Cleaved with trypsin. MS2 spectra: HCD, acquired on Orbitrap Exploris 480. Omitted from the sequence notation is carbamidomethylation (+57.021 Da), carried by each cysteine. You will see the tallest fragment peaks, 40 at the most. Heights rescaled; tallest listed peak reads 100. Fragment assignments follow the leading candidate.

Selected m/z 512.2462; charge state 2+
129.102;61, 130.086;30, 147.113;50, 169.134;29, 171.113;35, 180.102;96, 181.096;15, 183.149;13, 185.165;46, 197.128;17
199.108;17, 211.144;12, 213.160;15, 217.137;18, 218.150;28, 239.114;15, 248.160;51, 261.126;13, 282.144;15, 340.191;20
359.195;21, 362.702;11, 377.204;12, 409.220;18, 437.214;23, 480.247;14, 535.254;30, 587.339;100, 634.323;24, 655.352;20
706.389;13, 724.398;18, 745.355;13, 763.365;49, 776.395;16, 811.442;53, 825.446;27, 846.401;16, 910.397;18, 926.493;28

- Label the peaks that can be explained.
  129.10 y1-H2O | 130.09 y1-NH3 | 147.11 y1 | 197.13 b2-CH4SO | 218.15 y2 | 261.13 b2 | 480.25 precursor-CH4SO^2 | 535.25 y5 | 634.32 y6 | 745.36 y7-H2O | 763.37 y7 | 846.40 y8-CH4SO | 910.40 y8

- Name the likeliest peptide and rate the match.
  LM[Oxidation]EVGMEAK, probability 99%

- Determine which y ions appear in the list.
  y1, y2, y5, y6, y7 and y8.

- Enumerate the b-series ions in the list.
  b2.